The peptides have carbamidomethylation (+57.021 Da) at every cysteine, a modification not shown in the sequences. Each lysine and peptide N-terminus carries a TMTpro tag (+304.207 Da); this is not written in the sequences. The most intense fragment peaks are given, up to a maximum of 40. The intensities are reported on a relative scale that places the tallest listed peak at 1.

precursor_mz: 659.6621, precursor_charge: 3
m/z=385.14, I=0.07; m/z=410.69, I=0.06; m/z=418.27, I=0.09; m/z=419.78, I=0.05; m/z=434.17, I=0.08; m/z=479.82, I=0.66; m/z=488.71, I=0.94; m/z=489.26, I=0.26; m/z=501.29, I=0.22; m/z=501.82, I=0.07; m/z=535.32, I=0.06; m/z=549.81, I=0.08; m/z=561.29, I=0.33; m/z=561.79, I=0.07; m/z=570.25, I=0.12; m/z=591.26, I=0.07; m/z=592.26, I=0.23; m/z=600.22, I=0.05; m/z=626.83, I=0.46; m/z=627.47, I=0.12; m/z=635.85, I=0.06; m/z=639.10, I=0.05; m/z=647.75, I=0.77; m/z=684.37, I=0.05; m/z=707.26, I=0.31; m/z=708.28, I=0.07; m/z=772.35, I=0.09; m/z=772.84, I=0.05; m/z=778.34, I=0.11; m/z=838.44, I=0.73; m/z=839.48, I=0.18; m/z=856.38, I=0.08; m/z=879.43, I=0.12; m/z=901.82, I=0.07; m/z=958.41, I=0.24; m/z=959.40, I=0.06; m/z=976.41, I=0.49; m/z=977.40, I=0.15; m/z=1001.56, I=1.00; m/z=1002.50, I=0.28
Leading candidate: IFGTDYPTADGTCVR, very strong, 99%
Modified residues: only the fixed ones
Chemical formula: C80[13C]7H134N20[15N]2O28S
Calculated monoisotopic mass: 1975.9634 Da
Source protein: UDP-glucose 4-epimerase (KY5_0697c, A0A291Q2J6)
Taxon: Streptomyces formicae
Measured neutral mass: 1975.964 Da
Assigned peaks: 434.17 -> y3, 535.32 -> y4, 592.26 -> y5, 707.26 -> y6, 778.34 -> y7, 879.43 -> y8, 976.41 -> y9, 488.71 -> y9++, 570.25 -> y10++, 418.27 -> b1, 838.44 -> b5, 1001.56 -> b6, 501.29 -> b6++, 549.81 -> b7++, 600.22 -> b8++, 635.85 -> b9++, 772.35 -> b12++, 901.82 -> b14++, 958.41 -> y9-H2O, 479.82 -> y9-H2O++, 591.26 -> b8-H2O++, 626.83 -> b9-H2O++, 684.37 -> b10-H2O++, 708.28 -> y6 M+1, 839.48 -> b5 M+1, 977.40 -> y9 M+1, 1002.50 -> b6 M+1

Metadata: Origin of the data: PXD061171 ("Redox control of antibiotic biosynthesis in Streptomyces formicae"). Taxon: Streptomyces formicae. The sample: material: whole-cell biomass; medium: SFM agar; time: 5 days growth. The protease used was trypsin. Peptides were fragmented with CID and the spectra were recorded on Orbitrap Eclipse. Fragment tolerance: 0.5 m/z.